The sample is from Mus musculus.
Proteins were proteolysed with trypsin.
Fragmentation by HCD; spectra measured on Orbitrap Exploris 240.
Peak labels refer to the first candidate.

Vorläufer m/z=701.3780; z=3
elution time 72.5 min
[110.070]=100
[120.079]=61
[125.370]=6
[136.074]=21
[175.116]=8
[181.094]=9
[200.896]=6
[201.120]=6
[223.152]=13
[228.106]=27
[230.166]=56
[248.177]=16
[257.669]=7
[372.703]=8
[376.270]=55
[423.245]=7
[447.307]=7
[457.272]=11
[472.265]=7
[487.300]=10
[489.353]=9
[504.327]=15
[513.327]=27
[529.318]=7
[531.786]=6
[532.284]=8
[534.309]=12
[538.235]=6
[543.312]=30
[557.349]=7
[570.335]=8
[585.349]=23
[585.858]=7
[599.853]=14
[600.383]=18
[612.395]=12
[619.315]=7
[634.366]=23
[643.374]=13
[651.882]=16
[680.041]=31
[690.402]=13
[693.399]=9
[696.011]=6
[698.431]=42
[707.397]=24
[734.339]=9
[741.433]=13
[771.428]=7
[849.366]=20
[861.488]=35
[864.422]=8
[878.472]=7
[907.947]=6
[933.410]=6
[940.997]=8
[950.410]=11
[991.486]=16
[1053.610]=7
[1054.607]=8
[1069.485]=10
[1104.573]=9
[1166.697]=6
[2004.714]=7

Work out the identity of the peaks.
immonium H at 110.070, immonium Y at 136.074, tag ion at 230.166, y1 at 376.270, b2 at 472.265, y2-NH3 at 487.300, y2 at 504.327, a3 at 557.349, b3 at 585.349, y3 at 690.402, b4 at 698.431, b5 at 861.488, y6 at 991.486, y7 at 1104.573

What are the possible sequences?
(tmt)-QNILYHLGEDWQK(tmt) (99%)

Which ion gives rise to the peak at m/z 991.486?
m/z 991.486 is due to y6, that is, the last 6 residues (GEDWQK), charge 1+.